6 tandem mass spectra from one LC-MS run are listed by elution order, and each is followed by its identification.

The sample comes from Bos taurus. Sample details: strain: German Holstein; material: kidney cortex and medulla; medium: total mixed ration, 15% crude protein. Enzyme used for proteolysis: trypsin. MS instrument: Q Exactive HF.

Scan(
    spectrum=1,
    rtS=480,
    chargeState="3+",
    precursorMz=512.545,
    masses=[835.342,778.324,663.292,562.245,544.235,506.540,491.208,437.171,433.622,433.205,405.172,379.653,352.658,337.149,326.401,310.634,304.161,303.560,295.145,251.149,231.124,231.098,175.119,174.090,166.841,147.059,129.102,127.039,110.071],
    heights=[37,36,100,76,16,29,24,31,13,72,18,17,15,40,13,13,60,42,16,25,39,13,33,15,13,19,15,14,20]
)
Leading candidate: KHNM[Oxidation]C[Propionamide]GDTEEER (prob. 99%)
Annotation:
- 110.071: immonium H
- 175.119: y1
- 231.098: int TE
- 304.161: y2
- 379.653: b6++
- 433.205: y3
- 437.171: b7++
- 491.208: precursor-CH4SO+++
- 506.540: precursor-H2O+++
- 544.235: y4-H2O
- 562.245: y4
- 663.292: y5
- 778.324: y6
- 835.342: y7

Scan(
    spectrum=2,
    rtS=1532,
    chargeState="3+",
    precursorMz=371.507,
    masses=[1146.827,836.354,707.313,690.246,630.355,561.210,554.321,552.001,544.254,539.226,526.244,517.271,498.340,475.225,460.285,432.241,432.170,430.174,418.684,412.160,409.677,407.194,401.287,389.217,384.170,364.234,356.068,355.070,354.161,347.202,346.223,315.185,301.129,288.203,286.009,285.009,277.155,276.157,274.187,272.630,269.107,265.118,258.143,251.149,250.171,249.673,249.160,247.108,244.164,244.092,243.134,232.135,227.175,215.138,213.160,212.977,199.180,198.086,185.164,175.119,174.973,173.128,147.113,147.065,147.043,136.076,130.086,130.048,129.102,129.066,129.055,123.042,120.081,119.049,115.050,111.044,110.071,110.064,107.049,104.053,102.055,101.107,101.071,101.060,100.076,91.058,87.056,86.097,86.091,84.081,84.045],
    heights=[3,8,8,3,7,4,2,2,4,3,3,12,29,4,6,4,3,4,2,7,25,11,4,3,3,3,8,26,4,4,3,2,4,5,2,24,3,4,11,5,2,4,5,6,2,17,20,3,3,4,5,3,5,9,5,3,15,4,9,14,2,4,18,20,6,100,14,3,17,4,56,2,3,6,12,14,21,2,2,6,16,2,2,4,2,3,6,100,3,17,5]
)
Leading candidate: YIEYHMEK (prob. 99%)
Annotation:
- 84.045: immonium E-H2O
- 84.081: immonium K-NH3
- 86.097: immonium L/I
- 101.107: immonium K
- 102.055: immonium E
- 104.053: immonium M
- 110.071: immonium H
- 129.102: y1-H2O
- 130.086: y1-NH3
- 136.076: immonium Y
- 147.113: y1
- 215.138: int IE-CO
- 243.134: int IE
- 249.160: a2
- 258.143: y2-H2O
- 269.107: int HM
- 272.630: y4++
- 276.157: y2
- 277.155: b2
- 301.129: int YH
- 354.161: y5++
- 407.194: y3
- 409.677: y6-H2O++
- 412.160: int EYH-H2O
- 418.684: y6++
- 430.174: int EYH
- 432.170: int YHM
- 475.225: y7++
- 526.244: y4-H2O
- 544.254: y4
- 561.210: int EYHM
- 707.313: y5
- 836.354: y6

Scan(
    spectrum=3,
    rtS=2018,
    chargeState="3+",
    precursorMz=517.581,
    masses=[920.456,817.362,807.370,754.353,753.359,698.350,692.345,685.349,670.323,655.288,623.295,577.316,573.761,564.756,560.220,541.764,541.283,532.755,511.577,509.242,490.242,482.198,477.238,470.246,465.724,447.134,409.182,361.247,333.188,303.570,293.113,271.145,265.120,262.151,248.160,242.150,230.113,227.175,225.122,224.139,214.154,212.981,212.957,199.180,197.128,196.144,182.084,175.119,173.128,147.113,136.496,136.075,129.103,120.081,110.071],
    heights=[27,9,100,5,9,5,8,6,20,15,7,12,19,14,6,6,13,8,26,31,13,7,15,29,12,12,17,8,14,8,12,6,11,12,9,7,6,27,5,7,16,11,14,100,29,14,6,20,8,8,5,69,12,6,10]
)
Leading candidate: QLYESLM[Oxidation]EAHASR (prob. 99%)
Annotation:
- 110.071: immonium H
- 136.075: immonium Y
- 175.119: y1
- 214.154: a2
- 224.139: b2-H2O
- 225.122: b2-NH3
- 242.150: b2
- 262.151: y2
- 265.120: int YE-CO
- 271.145: y5++
- 293.113: int YE
- 333.188: y3
- 409.182: y7++
- 465.724: y8++
- 470.246: y4
- 509.242: y9++
- 511.577: precursor-H2O+++
- 541.283: y5
- 541.764: y10-CH4SO++
- 564.756: y10-H2O++
- 573.761: y10++
- 623.295: y11-CH4SO++
- 655.288: y11++
- 670.323: y6
- 753.359: y7-CH4SO
- 817.362: y7

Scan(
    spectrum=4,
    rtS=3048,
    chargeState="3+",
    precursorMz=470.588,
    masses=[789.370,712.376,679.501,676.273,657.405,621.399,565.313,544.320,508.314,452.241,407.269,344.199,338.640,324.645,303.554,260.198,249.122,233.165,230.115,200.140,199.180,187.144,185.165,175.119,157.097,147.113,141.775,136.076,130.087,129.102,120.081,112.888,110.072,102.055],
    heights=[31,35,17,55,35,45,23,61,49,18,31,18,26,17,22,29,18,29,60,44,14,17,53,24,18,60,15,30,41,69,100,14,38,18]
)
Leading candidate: M[Oxidation]NREEILTFIK (prob. 99%)
Annotation:
- 102.055: immonium E
- 120.081: immonium F
- 129.102: y1-H2O
- 130.087: y1-NH3
- 147.113: y1
- 260.198: y2
- 338.640: b5++
- 407.269: y3
- 508.314: y4
- 621.399: y5
- 676.273: b5

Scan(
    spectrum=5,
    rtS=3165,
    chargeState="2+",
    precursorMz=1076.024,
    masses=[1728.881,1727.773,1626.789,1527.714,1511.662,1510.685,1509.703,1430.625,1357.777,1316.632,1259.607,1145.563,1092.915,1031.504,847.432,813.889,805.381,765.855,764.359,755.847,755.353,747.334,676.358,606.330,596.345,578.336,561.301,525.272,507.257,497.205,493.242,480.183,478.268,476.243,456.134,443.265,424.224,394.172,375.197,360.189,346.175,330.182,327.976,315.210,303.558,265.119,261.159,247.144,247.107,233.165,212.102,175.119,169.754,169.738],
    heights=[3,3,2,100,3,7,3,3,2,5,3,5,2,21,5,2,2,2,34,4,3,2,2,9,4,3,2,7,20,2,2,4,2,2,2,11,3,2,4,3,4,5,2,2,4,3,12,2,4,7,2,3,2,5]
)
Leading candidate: FLYTVPNGNNPSGNSLTAER (prob. 99%)
Annotation:
- 175.119: y1
- 212.102: int PN
- 233.165: a2
- 247.107: int YT-H2O
- 261.159: b2
- 265.119: int YT
- 375.197: y3
- 424.224: b3
- 476.243: y4
- 507.257: b4-H2O
- 525.272: b4
- 606.330: b5-H2O
- 676.358: y6
- 755.353: y15-H2O++
- 755.847: y15-NH3++
- 764.359: y15++
- 805.381: y16-NH3++
- 813.889: y16++
- 847.432: y8
- 1031.504: y10
- 1145.563: y11
- 1259.607: y12
- 1316.632: y13
- 1509.703: y15-H2O
- 1510.685: y15-NH3
- 1527.714: y15
- 1626.789: y16

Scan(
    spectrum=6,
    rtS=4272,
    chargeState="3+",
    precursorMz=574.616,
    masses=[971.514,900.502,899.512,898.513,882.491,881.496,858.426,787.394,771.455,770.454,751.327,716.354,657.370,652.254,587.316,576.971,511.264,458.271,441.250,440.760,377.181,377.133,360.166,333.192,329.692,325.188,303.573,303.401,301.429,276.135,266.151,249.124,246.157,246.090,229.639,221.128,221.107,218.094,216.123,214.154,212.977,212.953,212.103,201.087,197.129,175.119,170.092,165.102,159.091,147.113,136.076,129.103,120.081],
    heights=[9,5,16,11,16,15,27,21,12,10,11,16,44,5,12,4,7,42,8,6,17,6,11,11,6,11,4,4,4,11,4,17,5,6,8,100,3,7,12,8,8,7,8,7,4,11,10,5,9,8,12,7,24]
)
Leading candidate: NMMFQVLAAEEPSVR (prob. 99%)
Annotation:
- 120.081: immonium F
- 175.119: y1
- 201.087: int AE
- 218.094: a2
- 221.128: y4-NH3++
- 229.639: y4++
- 246.090: b2
- 276.135: int FQ
- 377.133: b3
- 441.250: y4-NH3
- 458.271: y4
- 587.316: y5
- 652.254: b5
- 716.354: y6
- 751.327: b6
- 787.394: y7
- 858.426: y8
- 971.514: y9